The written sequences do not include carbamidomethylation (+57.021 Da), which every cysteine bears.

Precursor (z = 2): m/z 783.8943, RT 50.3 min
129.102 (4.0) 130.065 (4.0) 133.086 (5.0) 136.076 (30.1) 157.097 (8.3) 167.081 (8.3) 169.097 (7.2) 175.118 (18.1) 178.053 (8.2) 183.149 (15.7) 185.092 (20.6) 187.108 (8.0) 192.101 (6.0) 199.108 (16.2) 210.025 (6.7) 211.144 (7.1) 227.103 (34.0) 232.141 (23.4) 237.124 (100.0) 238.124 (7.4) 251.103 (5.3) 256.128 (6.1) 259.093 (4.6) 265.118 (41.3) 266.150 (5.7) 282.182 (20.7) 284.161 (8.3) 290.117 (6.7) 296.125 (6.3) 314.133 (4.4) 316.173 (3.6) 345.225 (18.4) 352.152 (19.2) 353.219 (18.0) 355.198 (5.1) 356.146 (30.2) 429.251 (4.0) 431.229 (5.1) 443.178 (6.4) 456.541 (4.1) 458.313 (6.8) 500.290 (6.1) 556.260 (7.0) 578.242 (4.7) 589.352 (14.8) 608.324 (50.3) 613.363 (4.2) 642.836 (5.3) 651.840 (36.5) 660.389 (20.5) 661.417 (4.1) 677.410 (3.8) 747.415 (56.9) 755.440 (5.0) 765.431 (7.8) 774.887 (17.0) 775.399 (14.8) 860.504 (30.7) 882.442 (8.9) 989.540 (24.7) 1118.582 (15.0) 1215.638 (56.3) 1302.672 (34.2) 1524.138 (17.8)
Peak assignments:
mz,ion
237.124,a2
747.415,y7
1215.638,y11
608.324,y11^2+
265.118,b2
651.840,y12^2+
1302.672,y12
227.103,PE internal
860.504,y8
356.146,PEE internal
136.076,imm. Y
989.540,y9
232.141,y2
185.092,SP internal
660.389,y6
352.152,b3
345.225,y3
175.118,y1
774.887,prec-H2O^2+
199.108,PE-CO internal
1118.582,y10
589.352,y5
157.097,SP-CO internal
167.081,SP-H2O internal
556.260,PEEIS internal
458.313,y4
290.117,SAM internal
443.178,SPEE internal
296.125,SPE-H2O internal
251.103,YS internal
642.836,y12-H2O^2+
578.242,b5
259.093,EE internal
314.133,SPE internal
429.251,AMIL internal
Candidates, best first:
- TYSPEEISAMILGR (0.99)
Modified residues: none | Formula: C68H111N17O23S | Precursor mass error: -1.2 ppm | Matched intensity: 78% | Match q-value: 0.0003 | From protein: Luminal-binding protein 2 (bip2, Q8T869) | Residues: 141-154 | Protein's organism: Dictyostelium discoideum

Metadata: Sample: Dictyostelium discoideum. Sample details: strain: AX3; genotype: wild type; treatment: immunoprecipitation with anti-O-Ser-fucose antibody; extract: anti-FOS immunoprecipitate. Protease for the digest: trypsin. Fragmentation: HCD; instrument: Q Exactive Plus.